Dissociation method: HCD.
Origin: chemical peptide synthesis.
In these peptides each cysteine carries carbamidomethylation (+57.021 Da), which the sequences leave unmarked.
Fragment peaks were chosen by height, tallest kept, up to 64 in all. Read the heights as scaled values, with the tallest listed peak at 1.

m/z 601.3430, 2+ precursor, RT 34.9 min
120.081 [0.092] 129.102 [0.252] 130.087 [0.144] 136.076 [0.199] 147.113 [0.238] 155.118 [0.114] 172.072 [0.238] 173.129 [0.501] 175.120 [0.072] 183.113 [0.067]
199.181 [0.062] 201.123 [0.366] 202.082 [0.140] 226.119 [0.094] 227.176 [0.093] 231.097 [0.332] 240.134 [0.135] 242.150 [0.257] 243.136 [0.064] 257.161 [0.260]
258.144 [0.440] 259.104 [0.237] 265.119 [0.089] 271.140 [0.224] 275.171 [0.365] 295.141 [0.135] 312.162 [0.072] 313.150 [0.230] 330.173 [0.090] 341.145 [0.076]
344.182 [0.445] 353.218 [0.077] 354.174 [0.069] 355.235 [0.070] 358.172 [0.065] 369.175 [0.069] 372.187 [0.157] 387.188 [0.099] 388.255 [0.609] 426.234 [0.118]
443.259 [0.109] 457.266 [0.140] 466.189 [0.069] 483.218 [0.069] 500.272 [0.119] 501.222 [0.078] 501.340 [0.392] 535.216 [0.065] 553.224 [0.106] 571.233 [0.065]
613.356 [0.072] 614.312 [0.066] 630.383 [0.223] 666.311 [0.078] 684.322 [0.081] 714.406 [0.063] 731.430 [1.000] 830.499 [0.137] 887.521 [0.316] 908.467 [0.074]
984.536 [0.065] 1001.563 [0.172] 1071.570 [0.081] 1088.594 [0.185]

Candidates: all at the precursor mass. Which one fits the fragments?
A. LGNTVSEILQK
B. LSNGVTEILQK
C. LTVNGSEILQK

B fits best.

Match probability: 99%
Assignments: 731.430 y6; 388.255 y3; 173.129 a2; 344.182 int. TEI; 258.144 y2-NH3; 501.340 y4; 201.123 b2; 275.171 y2; 231.097 int. TE; 887.521 y8; 257.161 y2-H2O; 242.150 int. LQ; 129.102 y1-H2O; 147.113 y1; 172.072 int. NG; 259.104 int. SNG; 271.140 int. NGV; 630.383 y5; 1088.594 y10; 1001.563 y9; 372.187 b4; 130.087 y1-NH3; 202.082 int. SN; 457.266 int. TEIL; 830.499 y7; 387.188 int. GVTE; 227.176 int. IL; 684.322 b7-NH3; 1071.570 y10-NH3; 613.356 y5-NH3; 355.235 int. ILQ; 354.174 b4-H2O; 183.113 b2-H2O; 358.172 int. SNGV; 984.536 y9-NH3; 243.136 int. EI; 714.406 y6-NH3; 199.181 int. IL-CO